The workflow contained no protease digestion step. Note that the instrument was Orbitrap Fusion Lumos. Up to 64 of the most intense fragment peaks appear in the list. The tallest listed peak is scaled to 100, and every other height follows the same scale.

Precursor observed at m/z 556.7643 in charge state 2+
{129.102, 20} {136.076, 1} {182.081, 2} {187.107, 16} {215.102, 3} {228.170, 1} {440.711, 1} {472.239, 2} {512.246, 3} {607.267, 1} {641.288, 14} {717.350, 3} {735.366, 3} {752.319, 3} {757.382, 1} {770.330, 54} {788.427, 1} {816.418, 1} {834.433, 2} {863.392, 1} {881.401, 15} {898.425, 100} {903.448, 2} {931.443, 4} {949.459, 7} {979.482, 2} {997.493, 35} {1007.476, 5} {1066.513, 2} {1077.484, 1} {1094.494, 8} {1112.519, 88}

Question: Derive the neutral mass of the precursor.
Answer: 1111.514 Da, the result of (m/z minus 1.00728) times 2.

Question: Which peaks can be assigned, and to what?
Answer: 182.081 is y1, 512.246 is y4, 641.288 is y5, 770.330 is y6, 898.425 is y7, 997.493 is y8, 215.102 is b2, 472.239 is b4, 757.382 is b6, 931.443 is b8, 752.319 is y6-H2O, 881.401 is y7-NH3, 440.711 is y7-H2O^2, 979.482 is y8-H2O, 187.107 is a2, 903.448 is a8, 1112.519 is precursor, 228.170 is internal-VK, 136.076 is imm Y

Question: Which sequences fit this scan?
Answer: {"DVKEERSSY": "confident"}

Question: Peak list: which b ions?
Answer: b2, b4, b6 and b8.

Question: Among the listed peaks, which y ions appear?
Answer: y1, y4, y5, y6, y7 and y8.

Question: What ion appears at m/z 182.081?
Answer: Identity of m/z 182.081: y1 - the last residue (Y), charge 1+.